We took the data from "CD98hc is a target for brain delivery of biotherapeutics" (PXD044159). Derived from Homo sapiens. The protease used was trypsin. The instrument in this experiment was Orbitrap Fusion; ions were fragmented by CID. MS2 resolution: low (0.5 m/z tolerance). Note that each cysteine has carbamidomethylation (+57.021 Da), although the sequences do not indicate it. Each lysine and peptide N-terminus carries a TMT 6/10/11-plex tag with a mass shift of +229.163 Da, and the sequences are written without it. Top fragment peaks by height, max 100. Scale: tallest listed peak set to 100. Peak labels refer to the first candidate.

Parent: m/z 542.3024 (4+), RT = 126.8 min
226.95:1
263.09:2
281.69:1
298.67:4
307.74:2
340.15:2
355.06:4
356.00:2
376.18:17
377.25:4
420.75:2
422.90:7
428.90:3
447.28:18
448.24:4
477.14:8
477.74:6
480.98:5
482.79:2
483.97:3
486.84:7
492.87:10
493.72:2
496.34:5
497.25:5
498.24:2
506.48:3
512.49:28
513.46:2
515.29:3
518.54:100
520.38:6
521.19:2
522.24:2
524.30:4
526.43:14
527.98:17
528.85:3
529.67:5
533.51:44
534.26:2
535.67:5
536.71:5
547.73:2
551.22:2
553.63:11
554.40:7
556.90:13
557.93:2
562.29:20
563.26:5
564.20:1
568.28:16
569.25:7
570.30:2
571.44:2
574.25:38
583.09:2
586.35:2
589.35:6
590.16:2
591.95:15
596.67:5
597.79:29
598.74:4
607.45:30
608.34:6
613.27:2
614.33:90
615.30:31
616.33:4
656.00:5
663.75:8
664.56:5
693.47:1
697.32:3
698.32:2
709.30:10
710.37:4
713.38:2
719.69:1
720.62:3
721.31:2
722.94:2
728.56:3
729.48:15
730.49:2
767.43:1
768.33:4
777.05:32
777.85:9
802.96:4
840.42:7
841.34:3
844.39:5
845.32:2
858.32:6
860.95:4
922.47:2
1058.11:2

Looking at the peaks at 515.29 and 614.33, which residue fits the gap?
The residue matching the gap of 99.04 is valine (V), residue mass 99.07.

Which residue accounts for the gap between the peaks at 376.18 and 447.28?
The spacing comes out at 71.10. That corresponds to alanine (A), residue mass 71.04.

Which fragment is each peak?
614.33 -> b4, 777.05 -> y11++, 615.30 -> b4 M+1, 607.45 -> y8++, 562.29 -> y3, 447.28 -> y2, 527.98 -> b8++, 376.18 -> y1, 729.48 -> b11++, 591.95 -> b9++, 556.90 -> y7++, 492.87 -> y6++, 709.30 -> y4, 663.75 -> y9++, 477.14 -> b7++, 840.42 -> b6, 563.26 -> y3 M+1, 497.25 -> b3-H2O, 448.24 -> y2 M+1, 710.37 -> y4 M+1, 377.25 -> y1 M+1, 515.29 -> b3, 841.34 -> b6 M+1, 498.24 -> b3-H2O M+1

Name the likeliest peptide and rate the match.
{"ALTVPELTQQM[+15.9949]FDAK": 0.99}

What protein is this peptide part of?
Tubulin beta-3 chain (TUBB3, Q13509), residues 283 to 297 (shared; other genes: 2).